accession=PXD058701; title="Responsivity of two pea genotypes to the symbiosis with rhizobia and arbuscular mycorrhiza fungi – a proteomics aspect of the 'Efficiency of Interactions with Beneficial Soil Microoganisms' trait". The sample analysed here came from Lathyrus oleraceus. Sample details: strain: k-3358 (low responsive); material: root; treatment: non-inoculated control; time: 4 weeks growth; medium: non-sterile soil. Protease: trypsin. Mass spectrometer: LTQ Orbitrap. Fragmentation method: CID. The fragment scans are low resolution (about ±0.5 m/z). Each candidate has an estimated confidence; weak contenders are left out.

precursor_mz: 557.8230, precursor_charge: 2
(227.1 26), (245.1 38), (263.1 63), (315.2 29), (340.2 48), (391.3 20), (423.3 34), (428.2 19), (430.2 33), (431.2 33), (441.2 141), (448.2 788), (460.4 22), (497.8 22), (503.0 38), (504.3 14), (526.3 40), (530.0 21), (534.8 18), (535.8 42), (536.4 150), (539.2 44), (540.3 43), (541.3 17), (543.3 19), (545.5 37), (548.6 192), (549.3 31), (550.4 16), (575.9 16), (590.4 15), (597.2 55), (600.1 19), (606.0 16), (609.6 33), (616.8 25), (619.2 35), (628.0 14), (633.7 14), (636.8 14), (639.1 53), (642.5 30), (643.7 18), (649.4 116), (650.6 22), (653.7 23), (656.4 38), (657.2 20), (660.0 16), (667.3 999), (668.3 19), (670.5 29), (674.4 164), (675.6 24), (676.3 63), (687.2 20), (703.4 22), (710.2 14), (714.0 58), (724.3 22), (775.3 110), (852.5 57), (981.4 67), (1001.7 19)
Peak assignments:
y2 263.1
y4 448.2
y6 674.4
y7 775.3
b2 227.1
b3 340.2
b4 441.2
b6 667.3
b7 724.3
b8 852.5
b9 981.4
y2-H2O 245.1
y4-H2O 430.2
y4-NH3 431.2
y6-H2O 656.4
b4-H2O 423.3
b5-H2O 536.4
b6-H2O 649.4
a5 526.3
prec-H2O^2 548.6
b6 isotope 668.3
Proposed sequence: LLLTLLGQED
Assignment confidence: very strong, 99%
PTMs: none
Molecular formula: C50H87N11O17
Monoisotopic mass: 1113.6281 Da
Explained intensity: 74%
Bond coverage: 7 of 9
Neutral mass: 1113.631 Da
Order taken from the database: none